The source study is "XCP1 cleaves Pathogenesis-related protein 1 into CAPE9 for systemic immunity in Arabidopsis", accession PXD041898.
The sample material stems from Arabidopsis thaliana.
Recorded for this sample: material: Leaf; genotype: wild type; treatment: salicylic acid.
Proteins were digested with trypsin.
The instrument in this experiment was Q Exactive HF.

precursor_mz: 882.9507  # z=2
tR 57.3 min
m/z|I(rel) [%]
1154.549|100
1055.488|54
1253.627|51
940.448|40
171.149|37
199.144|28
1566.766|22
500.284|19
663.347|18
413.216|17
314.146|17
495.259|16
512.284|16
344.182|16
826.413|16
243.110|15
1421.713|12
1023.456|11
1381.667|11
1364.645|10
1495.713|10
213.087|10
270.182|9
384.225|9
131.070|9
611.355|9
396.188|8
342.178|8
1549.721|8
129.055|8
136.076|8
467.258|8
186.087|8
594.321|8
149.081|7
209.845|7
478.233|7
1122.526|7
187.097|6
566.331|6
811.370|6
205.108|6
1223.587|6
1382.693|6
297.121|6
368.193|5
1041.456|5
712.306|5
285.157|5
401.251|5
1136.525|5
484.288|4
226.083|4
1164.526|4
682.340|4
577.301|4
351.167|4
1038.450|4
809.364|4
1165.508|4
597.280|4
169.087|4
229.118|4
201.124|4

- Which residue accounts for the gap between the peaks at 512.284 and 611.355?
  It works out to 99.071, which fits valine (V) (residue mass 99.068).

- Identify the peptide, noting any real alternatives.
  VVANQVVDNYYRPDL
Reliability: 0.99

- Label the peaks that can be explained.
  immonium Y	136.076
a2	171.149
internal AN	186.087
b2	199.144
internal PD	213.087
y2-18	229.118
internal NQ	243.110
b3	270.182
internal VAN	285.157
internal ANQ	314.146
internal NQV	342.178
y3	344.182
b4	384.225
internal VANQ	413.216
a5	484.288
b5-17	495.259
y4	500.284
b5	512.284
b6-17	594.321
internal NYYR	597.280
b6	611.355
y5	663.347
y11-18^2+	682.340
y6	826.413
y7	940.448
y8-17	1038.450
y8	1055.488
y9-18	1136.525
y9	1154.549
y10	1253.627
y11-17	1364.645
y11	1381.667
b12	1421.713
y12	1495.713
y13-17	1549.721
y13	1566.766

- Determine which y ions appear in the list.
  y3, y4, y5, y6, y7, y8, y9, y10, y11, y12 and y13.

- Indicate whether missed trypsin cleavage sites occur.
  No site was missed.

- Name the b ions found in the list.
  b2, b3, b4, b5, b6 and b12.

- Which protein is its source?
  Large ribosomal subunit protein eL28y (RPL28C, Q9M0E2), residues 100 to 114 (not unique: other genes encoding it, 1).